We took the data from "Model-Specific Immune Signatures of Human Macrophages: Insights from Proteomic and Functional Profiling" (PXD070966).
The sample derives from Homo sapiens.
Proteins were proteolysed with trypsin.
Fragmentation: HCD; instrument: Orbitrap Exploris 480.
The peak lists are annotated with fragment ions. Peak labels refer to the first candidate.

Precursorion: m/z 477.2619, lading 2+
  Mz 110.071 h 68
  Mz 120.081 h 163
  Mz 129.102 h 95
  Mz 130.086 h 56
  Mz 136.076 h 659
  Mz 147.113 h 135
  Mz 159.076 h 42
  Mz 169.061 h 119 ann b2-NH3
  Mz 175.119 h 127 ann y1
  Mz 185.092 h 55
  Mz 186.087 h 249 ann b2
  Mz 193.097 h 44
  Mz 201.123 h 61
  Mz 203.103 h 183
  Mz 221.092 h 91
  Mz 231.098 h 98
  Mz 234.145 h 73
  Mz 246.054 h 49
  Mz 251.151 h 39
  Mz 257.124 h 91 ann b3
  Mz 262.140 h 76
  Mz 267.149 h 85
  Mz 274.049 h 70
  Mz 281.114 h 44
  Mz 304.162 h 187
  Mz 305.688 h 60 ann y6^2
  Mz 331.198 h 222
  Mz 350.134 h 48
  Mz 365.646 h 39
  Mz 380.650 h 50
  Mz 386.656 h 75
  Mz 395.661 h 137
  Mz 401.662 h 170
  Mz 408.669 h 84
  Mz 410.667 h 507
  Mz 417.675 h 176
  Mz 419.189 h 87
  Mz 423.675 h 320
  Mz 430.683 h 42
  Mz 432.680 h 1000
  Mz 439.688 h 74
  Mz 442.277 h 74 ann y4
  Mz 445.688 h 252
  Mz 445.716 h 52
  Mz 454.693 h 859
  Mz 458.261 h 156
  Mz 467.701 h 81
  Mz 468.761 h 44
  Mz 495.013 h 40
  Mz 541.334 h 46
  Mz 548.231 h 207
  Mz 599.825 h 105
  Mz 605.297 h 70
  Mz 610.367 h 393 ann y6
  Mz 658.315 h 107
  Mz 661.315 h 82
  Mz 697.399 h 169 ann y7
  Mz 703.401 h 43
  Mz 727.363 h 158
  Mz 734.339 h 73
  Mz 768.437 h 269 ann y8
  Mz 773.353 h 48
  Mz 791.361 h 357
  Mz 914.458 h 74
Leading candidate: GQASPAPAVR (99%)
Formula: C40H68N14O13
Precursor mass error: +0.2 ppm
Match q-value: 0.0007
Species: Homo sapiens
Stretches of unproven order: G1-Q2, P5-A6, P7-V9
Probably mixed in: YGEM(ox)PVDK (2+, m/z 477.72): y1 147.113, b2 221.092, y2 262.140, b3 350.134, y4 458.261, y5 605.297, y6 734.339, y7 791.361